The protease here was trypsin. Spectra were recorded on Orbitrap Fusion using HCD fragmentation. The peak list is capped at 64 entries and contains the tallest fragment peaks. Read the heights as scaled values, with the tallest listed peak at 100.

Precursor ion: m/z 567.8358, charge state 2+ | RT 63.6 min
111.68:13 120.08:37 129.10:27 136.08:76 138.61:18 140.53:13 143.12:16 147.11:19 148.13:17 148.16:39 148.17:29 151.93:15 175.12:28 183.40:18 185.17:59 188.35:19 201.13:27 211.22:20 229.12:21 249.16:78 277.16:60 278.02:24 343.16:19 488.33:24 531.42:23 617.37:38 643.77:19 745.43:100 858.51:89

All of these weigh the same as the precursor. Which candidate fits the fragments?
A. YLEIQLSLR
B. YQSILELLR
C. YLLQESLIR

Chosen: C (YLLQESLIR). Matched b and y ions stand at 4 for A, 1 for B and 6 for C.

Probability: 99%
Assigned peaks: {"136.08": "imm Y", "175.12": "y1", "201.13": "internal-SL", "249.16": "a2", "277.16": "b2", "488.33": "y4", "617.37": "y5", "745.43": "y6", "858.51": "y7"}